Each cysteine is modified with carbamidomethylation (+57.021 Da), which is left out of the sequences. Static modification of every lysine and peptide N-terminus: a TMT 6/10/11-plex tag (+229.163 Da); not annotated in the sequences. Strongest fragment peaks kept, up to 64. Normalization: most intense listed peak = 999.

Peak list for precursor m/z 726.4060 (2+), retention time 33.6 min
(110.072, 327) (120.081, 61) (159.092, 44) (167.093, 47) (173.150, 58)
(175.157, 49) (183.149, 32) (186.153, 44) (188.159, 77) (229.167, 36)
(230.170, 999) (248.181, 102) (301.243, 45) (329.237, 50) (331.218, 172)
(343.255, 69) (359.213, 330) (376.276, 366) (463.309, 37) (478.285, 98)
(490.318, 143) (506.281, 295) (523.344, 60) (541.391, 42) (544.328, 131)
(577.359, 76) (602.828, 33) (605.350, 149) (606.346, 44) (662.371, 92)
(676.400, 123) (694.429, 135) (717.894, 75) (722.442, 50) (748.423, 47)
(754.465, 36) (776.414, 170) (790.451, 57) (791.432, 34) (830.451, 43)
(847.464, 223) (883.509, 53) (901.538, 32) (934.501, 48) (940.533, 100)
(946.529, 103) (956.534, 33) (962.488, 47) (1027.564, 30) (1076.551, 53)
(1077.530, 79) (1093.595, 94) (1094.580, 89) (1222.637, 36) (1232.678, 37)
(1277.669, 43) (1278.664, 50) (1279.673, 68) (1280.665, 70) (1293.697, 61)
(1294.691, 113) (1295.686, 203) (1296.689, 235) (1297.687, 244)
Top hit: EFVGNWNK
Match probability: 99%
Taxon: Homo sapiens
What each peak is:
ion	m/z
Imm-F	120.081
Imm-W	159.092
cleaved tag	230.170
a(1)	331.218
b(1)	359.213
y(1)	376.276
a(2)	478.285
y(2)	490.318
b(2)	506.281
a(3)	577.359
b(3)	605.350
b(4)	662.371
y(3)	676.400
parent-NH3 2+	717.894
a(5)	748.423
b(5)	776.414
y(4)	790.451
y(5)	847.464
a(6)	934.501
y(6)	946.529
b(6)	962.488
y(7)	1093.595

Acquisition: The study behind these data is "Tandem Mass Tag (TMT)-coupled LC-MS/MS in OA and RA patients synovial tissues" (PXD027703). Species: Homo sapiens. Experimental condition: run type: fraction series; material: synovial tissue; mixed groups: rheumatoid arthritis pools and osteoarthritis pools; extract: high pH reversed-phase peptide fraction. The proteins had been digested by trypsin. Recorded with HCD fragmentation (instrument: Q Exactive).